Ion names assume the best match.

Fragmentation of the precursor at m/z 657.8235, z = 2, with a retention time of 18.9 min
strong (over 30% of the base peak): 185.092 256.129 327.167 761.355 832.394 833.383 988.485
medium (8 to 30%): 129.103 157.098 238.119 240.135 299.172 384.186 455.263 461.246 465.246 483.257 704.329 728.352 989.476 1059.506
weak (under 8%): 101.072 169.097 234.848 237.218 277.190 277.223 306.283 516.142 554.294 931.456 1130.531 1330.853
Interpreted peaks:
101.072: immonium Q
157.098: a2
169.097: int PA
185.092: b2
238.119: b3-H2O
240.135: int PAA
256.129: b3
299.172: a4
327.167: b4
384.186: b5
455.263: a6
461.246: y4
465.246: b6-H2O
483.257: b6
554.294: b7
704.329: y7
761.355: y8
832.394: y9
931.456: y10
988.485: y11
1059.506: y12
Likeliest peptide: SPAAGVAGGADASQR
Est. probability: 0.99
Elemental formula: C52H87N19O21 | Theoretical neutral mass: 1313.6324 Da | Precursor mass error: +0.0 ppm | Explained intensity: 80% | Bonds covered: 8 of 14 | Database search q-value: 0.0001 | Species: Toxoplasma gondii

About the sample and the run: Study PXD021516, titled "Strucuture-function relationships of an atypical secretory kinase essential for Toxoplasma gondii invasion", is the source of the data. The sample is from Toxoplasma gondii GT1. Toxoplasma gondii tachyzoites with the rhoptry kinase RON13 knocked down were compared with parental parasites. RON4 was immunoprecipitated and analysed by mass spectrometry to study the RON complex. The study aims to show how RON13 affects phosphorylation and invasion. Protein cleavage by trypsin. The experiment used Q Exactive Plus as its mass spectrometer.